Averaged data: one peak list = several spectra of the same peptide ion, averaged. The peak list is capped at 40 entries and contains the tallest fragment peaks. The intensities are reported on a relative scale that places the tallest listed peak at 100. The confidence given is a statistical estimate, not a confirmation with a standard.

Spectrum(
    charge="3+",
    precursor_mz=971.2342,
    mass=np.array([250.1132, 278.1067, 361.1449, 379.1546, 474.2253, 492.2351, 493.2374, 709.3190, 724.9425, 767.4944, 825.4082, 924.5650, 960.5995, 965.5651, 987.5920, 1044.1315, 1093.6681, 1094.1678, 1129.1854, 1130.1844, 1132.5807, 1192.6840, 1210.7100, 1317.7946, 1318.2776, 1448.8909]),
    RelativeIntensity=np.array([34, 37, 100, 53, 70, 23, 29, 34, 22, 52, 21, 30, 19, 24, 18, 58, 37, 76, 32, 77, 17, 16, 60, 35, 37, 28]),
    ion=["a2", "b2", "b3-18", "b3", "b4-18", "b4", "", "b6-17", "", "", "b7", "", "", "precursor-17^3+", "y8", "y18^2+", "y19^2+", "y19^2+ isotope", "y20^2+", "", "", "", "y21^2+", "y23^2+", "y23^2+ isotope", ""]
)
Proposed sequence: NYTIYAVSITIRIVLGFMLLALIWK, 90%
Matched intensity: 72%
Order not fixed by the main ion series: N1-Y2, S8-F17, M18-K25

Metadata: Sample origin: Zea mays. Peptide fragmentation: CID.